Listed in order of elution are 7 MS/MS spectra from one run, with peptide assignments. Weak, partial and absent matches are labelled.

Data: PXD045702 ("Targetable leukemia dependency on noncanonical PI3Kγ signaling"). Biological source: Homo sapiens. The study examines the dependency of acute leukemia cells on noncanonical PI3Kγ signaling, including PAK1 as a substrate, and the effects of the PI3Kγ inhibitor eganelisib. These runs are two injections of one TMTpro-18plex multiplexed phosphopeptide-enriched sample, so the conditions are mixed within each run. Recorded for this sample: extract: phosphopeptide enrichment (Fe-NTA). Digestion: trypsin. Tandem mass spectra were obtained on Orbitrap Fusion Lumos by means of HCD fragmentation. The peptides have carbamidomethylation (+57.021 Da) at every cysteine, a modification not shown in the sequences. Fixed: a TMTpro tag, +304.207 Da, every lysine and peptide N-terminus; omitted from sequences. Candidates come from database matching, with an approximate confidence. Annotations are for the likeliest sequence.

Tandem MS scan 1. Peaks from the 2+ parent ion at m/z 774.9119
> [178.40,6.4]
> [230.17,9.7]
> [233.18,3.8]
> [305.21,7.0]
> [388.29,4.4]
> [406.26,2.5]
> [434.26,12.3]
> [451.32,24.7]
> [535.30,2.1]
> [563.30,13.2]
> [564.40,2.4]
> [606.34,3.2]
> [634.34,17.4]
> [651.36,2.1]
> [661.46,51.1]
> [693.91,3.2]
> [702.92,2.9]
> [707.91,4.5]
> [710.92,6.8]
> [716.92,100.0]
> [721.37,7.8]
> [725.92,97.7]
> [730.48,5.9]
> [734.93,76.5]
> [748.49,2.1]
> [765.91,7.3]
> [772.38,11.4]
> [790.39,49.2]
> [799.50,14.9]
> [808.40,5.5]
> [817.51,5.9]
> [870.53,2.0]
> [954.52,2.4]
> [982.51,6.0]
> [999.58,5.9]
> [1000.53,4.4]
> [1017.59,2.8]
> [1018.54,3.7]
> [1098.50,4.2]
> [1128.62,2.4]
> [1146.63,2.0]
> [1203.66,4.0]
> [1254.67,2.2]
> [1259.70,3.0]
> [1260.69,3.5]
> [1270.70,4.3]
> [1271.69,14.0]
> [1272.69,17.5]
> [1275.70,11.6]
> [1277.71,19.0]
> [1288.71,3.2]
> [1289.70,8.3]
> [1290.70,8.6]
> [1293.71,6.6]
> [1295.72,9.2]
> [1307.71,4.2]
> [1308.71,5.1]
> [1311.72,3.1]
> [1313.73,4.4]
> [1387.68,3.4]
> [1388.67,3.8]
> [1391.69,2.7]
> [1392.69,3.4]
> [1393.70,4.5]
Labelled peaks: y1 at 451.32 | y2 at 564.40 | y3 at 661.46 | b1 at 434.26 | b2 at 563.30 | b3 at 634.34 | b4 at 721.37 | b7 at 1098.50 | y4-H3PO4 at 730.48 | y5-H3PO4 at 817.51 | y7-H3PO4 at 1017.59 | b5-H3PO4 at 790.39 | b7-H3PO4 at 1000.53 | a1 at 406.26 | a2 at 535.30 | a3 at 606.34 | parent-H3PO4++ at 725.92 | parent-H2O++ at 765.91 | intact tag at 305.21
Assignment: EEASS(ph)PLK
Estimated probability: 0.95
Other possibilities: EEAS(ph)SPLK (confidence 0.05)
Localization is not certain.
Elemental formula: C52[13C]14H112N11[15N]4O24P
Protein: Arginine-glutamic acid dipeptide repeats protein (RERE, Q9P2R6)
Protein's organism: Homo sapiens
Order not shown by the fragments: none

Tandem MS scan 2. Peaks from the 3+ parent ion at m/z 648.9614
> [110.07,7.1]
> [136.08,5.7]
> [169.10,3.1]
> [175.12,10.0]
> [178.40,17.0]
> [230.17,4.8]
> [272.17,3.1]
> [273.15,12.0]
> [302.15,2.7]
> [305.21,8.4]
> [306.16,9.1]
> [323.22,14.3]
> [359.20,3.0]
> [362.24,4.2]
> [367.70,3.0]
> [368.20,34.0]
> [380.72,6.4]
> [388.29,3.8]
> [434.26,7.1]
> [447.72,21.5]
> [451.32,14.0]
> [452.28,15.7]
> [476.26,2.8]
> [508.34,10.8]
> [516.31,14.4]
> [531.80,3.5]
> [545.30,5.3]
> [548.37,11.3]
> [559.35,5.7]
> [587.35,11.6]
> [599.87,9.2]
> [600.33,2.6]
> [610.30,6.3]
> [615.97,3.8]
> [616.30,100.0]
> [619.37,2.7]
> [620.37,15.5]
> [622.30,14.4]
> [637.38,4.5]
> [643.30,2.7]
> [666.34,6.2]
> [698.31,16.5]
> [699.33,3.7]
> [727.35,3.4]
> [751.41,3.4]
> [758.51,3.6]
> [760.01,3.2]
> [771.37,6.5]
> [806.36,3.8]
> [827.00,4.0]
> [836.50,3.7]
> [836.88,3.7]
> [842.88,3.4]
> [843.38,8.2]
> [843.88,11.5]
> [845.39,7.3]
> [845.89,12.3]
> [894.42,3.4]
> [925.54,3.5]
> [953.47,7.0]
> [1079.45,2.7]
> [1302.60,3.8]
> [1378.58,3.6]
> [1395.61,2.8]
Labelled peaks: y1 at 175.12 | y2 at 306.16 | b1 at 452.28 | b3 at 620.37 | b4 at 751.41 | b6 at 953.47 | b9 at 1302.60 | y4-H3PO4 at 545.30 | y4-H3PO4++ at 273.15 | y7-H3PO4 at 894.42 | y7-H3PO4++ at 447.72 | y12-H3PO4 at 1395.61 | y12-H3PO4++ at 698.31 | b11-H3PO4++ at 771.37 | b12-H3PO4++ at 836.88 | parent-H3PO4+++ at 616.30 | internal PA at 169.10 | imm. Y at 136.08 | intact tag at 305.21
Assignment: FPAMSDAYDRT(ph)MR
Estimated probability: 0.99
Other possibilities: none found
Elemental formula: C74[13C]7H127N20[15N]2O27PS2
Protein: Purine nucleoside phosphorylase (PNP, P00491)
Protein's organism: Homo sapiens
Order not shown by the fragments: P2-A3, S5-D6, A7-D9, R10-T11

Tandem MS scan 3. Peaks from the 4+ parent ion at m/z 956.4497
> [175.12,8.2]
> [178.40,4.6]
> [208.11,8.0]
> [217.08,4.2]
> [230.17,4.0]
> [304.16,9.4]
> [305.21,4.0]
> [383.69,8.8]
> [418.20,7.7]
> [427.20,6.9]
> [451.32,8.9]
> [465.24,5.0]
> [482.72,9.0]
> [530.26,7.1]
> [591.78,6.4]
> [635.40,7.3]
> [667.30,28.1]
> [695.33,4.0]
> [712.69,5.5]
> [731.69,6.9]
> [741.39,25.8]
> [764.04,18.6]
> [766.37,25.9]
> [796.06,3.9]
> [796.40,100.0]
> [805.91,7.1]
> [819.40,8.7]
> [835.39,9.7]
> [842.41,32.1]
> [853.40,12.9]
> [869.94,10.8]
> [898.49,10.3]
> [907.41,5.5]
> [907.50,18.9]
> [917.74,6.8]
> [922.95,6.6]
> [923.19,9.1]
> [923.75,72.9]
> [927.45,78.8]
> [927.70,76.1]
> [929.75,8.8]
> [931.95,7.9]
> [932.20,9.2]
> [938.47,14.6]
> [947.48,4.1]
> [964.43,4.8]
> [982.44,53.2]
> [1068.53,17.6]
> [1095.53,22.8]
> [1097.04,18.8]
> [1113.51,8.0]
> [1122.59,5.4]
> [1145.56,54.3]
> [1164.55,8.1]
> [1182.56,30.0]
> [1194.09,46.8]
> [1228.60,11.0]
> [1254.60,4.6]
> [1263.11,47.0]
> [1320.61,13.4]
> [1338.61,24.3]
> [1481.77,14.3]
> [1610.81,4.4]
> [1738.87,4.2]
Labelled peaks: y1 at 175.12 | y2 at 304.16 | y4 at 530.26 | y6 at 1122.59 | y9 at 1481.77 | y9++ at 741.39 | y10 at 1610.81 | y10++ at 805.91 | y11 at 1738.87 | y11++ at 869.94 | y12++ at 938.47 | y14++ at 1068.53 | y14+++ at 712.69 | y15++ at 1097.04 | y15+++ at 731.69 | y16++ at 1145.56 | y16+++ at 764.04 | y17++ at 1194.09 | y17+++ at 796.40 | b1 at 465.24 | b3 at 667.30 | b4 at 766.37 | b5 at 853.40 | b6 at 982.44 | b7 at 1095.53 | b8 at 1182.56 | y18-H3PO4++ at 1228.60 | b5-H2O at 835.39 | b6-H2O at 964.43 | b8-H2O at 1164.55 | b10-H3PO4 at 1338.61 | parent-H3PO4++++ at 931.95 | internal SE at 217.08 | intact tag at 305.21 | parent-H3PO4++++ iso1 at 932.20
Assignment: CSDVSELSSS(ph)PPGPYHQEPYVCKPEER
Estimated probability: 0.95
Other possibilities: none found
Elemental formula: C149[13C]14H251N38[15N]4O57PS2
Protein: 5'-AMP-activated protein kinase subunit beta-1 (PRKAB1, Q9Y478)
Protein's organism: Homo sapiens
Order not shown by the fragments: S2-D3, S9-S10, P14-Y15, P19-V21, C22-K23, P24-E25

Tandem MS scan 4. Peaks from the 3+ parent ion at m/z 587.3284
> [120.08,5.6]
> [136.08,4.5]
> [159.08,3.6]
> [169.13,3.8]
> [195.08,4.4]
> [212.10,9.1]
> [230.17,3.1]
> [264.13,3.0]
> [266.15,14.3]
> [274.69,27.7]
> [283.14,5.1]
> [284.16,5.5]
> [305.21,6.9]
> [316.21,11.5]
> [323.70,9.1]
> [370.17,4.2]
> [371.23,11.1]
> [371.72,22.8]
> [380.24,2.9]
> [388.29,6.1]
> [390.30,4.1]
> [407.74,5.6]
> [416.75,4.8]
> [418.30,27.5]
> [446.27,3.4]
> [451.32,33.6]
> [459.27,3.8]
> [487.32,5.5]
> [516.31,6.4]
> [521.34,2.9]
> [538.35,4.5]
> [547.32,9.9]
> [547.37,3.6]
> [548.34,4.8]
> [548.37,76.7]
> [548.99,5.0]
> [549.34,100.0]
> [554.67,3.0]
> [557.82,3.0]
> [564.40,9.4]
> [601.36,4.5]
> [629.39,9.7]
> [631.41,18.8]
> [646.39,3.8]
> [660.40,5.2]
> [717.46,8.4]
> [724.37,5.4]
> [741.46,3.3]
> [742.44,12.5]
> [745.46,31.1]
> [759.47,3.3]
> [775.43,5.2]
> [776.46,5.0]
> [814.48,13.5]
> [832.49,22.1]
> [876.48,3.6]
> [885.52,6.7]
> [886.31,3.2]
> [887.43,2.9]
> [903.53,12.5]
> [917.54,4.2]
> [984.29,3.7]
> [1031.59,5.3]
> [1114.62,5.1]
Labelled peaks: y1 at 451.32 | y2 at 548.37 | y2++ at 274.69 | b1 at 418.30 | b2 at 549.34 | b3 at 646.39 | b4 at 745.46 | b5 at 832.49 | b6 at 903.53 | b7 at 1031.59 | y3-H3PO4 at 631.41 | y3-H3PO4++ at 316.21 | y4-H3PO4 at 759.47 | y4-H3PO4++ at 380.24 | y6-H3PO4 at 917.54 | y6-H3PO4++ at 459.27 | b5-H2O at 814.48 | b6-H2O at 885.52 | b8-H3PO4 at 1114.62 | a1 at 390.30 | a2 at 521.34 | a4 at 717.46 | parent-H3PO4+++ at 554.67 | internal SA at 159.08 | internal PVS-H2O at 266.15 | internal PVS at 284.16 | intact tag at 305.21
Assignment: LMPVSAQT(ph)PK
Estimated probability: 0.99
Other possibilities: none found
Elemental formula: C63[13C]14H133N14[15N]4O23PS
Protein: M-phase phosphoprotein 8 (MPHOSPH8, Q99549)
Protein's organism: Homo sapiens
Order not shown by the fragments: none

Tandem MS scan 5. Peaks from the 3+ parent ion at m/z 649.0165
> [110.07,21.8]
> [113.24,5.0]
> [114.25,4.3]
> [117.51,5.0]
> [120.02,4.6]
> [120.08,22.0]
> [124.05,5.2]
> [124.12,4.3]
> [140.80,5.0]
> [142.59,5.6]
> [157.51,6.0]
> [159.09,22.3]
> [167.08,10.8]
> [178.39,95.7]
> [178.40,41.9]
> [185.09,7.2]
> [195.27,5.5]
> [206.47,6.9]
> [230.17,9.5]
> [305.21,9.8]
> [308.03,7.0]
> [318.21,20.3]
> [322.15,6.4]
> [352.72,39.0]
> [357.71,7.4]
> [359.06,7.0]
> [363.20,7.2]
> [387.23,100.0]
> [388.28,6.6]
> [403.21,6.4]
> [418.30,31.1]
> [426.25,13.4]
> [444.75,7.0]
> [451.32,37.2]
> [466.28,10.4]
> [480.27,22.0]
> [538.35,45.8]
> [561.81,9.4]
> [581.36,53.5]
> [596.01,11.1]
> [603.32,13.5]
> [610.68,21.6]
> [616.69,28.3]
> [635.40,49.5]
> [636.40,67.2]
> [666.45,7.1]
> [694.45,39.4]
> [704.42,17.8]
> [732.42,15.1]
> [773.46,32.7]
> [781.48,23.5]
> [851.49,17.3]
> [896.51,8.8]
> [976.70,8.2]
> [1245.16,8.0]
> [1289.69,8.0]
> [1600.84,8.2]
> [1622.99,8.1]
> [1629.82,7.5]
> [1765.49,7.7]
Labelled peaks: y1 at 451.32 | y2 at 538.35 | y3 at 635.40 | y3++ at 318.21 | b1 at 418.30 | b2 at 581.36 | b3 at 694.45 | b4 at 781.48 | y4-H3PO4 at 704.42 | y4-H3PO4++ at 352.72 | y5-H3PO4 at 851.49 | y5-H3PO4++ at 426.25 | a3 at 666.45 | imm. F at 120.08 | intact tag at 305.21
Assignment: IYISNTFS(ph)PSK
Estimated probability: 0.99
Other possibilities: none found
Elemental formula: C74[13C]14H140N15[15N]4O27P
Protein: SWI/SNF-related matrix-associated actin-dependent regulator of chromatin subfamily D member 2 (SMARCD2, Q92925)
Protein's organism: Homo sapiens
Order not shown by the fragments: N5-S8

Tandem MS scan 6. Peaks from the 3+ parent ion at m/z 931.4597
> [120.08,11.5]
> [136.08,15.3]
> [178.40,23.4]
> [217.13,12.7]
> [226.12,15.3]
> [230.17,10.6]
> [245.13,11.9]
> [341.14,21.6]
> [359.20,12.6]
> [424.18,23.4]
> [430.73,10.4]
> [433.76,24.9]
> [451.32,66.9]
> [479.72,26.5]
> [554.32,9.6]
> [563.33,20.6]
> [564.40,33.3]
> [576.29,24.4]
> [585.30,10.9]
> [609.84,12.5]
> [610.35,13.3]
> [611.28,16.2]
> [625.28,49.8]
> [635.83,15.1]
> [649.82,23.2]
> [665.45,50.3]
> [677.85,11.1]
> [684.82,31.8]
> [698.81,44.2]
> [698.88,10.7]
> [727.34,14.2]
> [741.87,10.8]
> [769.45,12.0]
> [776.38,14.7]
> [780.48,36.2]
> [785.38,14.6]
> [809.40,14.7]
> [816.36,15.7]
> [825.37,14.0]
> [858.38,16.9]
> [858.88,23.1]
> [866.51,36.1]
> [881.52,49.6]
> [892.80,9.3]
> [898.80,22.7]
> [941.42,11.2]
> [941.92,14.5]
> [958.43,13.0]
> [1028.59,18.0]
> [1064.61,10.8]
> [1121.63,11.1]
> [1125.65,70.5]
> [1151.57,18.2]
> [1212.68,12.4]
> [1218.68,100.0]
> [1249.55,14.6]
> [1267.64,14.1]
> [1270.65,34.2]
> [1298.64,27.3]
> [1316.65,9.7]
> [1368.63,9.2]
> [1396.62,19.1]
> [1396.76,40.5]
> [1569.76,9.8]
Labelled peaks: y1 at 451.32 | y2 at 564.40 | y3 at 665.45 | y4 at 780.48 | y5 at 881.52 | y6 at 1028.59 | y7 at 1125.65 | y7++ at 563.33 | y8 at 1212.68 | y10 at 1396.76 | y10++ at 698.88 | b5 at 958.43 | b5++ at 479.72 | b7 at 1249.55 | b7++ at 625.28 | b8 at 1396.62 | b8++ at 698.81 | y7-H2O++ at 554.32 | b5-H3PO4++ at 430.73 | b7-H3PO4 at 1151.57 | b7-H3PO4++ at 576.29 | b8-H3PO4 at 1298.64 | b8-H3PO4++ at 649.82 | b10-H3PO4++ at 741.87 | b11-H3PO4 at 1569.76 | b11-H3PO4++ at 785.38 | b11-H2O++ at 825.37 | a8 at 1368.63 | parent-H3PO4+++ at 898.80 | internal FP-CO at 217.13 | internal FP at 245.13 | imm. F at 120.08 | imm. Y at 136.08
Assignment: QRS(ph)SDYQFPSSPFTDTLK
Estimated probability: 0.50
Other possibilities: QRSS(ph)DYQFPSSPFTDTLK (confidence 0.40)
Localization is not certain.
Protein: Protein TASOR (TASOR, Q9UK61)
Protein's organism: Homo sapiens

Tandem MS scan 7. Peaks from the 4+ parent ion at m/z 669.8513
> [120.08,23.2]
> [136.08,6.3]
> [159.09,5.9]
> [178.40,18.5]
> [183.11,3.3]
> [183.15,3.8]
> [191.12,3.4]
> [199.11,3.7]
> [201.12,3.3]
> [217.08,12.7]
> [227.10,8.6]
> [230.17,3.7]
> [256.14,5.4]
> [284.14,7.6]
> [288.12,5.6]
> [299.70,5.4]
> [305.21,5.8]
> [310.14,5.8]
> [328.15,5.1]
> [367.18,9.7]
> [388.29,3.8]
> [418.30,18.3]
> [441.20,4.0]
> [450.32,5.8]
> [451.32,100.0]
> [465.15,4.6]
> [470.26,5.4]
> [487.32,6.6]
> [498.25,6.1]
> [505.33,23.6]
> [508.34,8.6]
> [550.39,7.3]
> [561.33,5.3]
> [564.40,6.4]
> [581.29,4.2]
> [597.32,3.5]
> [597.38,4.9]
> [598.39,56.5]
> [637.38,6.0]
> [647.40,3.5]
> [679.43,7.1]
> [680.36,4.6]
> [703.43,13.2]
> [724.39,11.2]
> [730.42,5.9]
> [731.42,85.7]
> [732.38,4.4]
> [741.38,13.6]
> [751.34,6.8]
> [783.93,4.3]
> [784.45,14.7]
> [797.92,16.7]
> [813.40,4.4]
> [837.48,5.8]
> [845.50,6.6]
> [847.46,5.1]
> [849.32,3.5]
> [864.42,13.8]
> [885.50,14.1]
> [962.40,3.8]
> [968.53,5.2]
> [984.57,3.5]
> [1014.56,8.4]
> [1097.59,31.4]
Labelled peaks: y1 at 451.32 | y2 at 598.39 | y2++ at 299.70 | y4 at 784.45 | y5 at 885.50 | y6 at 984.57 | b1 at 418.30 | b2 at 505.33 | b4 at 731.42 | b6 at 1014.56 | b2-H2O at 487.32 | b7-H3PO4 at 1097.59 | a4 at 703.43 | internal VT-H2O at 183.11 | internal PE-CO at 199.11 | internal VT at 201.12 | internal TD at 217.08 | internal PE at 227.10 | internal PW-CO at 256.14 | internal PW at 284.14 | internal ETG at 288.12 | internal PET-H2O at 310.14 | internal PET at 328.15 | internal PWT(ph) at 465.15 | internal PETGL at 498.25 | internal PETGLV at 597.32 | imm. F at 120.08 | imm. W at 159.09 | intact tag at 305.21
Assignment: LSPEPWT(ph)PETGLVTDAFK
Estimated probability: 0.90
Other possibilities: LSPEPWTPET(ph)GLVTDAFK (confidence 0.10)
Localization is not certain.
Elemental formula: C108[13C]14H189N22[15N]4O38P
Order not shown by the fragments: P3-E4, P5-W6, T7-L12, D15-A16